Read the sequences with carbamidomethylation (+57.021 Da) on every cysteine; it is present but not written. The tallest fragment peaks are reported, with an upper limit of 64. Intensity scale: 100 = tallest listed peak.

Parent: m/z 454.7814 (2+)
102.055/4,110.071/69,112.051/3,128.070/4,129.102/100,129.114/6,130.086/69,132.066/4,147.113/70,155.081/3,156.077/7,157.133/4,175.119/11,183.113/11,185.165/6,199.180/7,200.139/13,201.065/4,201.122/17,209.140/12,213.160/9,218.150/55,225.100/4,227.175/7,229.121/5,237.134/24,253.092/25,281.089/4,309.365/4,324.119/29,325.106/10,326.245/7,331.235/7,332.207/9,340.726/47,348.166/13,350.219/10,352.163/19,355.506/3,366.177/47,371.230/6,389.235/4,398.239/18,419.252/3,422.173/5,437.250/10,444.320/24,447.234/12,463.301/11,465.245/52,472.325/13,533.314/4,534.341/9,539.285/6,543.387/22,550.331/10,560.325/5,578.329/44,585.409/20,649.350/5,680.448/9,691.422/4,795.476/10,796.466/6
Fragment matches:
- 110.071: immonium H
- 129.102: y1-H2O
- 130.086: y1-NH3
- 147.113: y1
- 185.165: int VL-CO
- 199.180: int LI-CO
- 200.139: y2-H2O
- 201.122: a2
- 209.140: int HV-CO
- 213.160: int VL
- 218.150: y2
- 225.100: int DH-CO
- 227.175: int LI
- 229.121: b2
- 237.134: int HV
- 253.092: int DH
- 326.245: int VLI
- 331.235: y3
- 332.207: y6-NH3(2+)
- 340.726: y6(2+)
- 348.166: b3-H2O
- 350.219: int HVL
- 352.163: int DHV
- 366.177: b3
- 389.235: y7-H2O(2+)
- 398.239: y7(2+)
- 437.250: a4
- 444.320: y4
- 447.234: b4-H2O
- 463.301: int HVLI
- 465.245: b4
- 543.387: y5
- 550.331: a5
- 560.325: b5-H2O
- 578.329: b5
- 680.448: y6
- 691.422: b6
- 795.476: y7
ID: LDHVLIAK
Posterior probability: 0.99
Chemical formula: C42H73N11O11; Precursor error: -0.9 ppm; Intensity explained: 83%; Backbone bonds with an ion: 7 of 7; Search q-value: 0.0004; Organism: Cupriavidus metallidurans; Neutral mass: 907.548 Da; Cleavage: one end was not made by the enzyme

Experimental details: Source species: Cupriavidus metallidurans CH34. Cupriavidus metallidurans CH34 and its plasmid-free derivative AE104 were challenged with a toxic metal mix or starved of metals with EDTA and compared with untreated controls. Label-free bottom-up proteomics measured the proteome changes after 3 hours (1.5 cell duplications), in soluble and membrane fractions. Sample details: medium: Tris-buffered mineral salt medium with sodium gluconate. The digesting enzyme was trypsin. MS2 spectra: HCD, acquired on Orbitrap Exploris 480.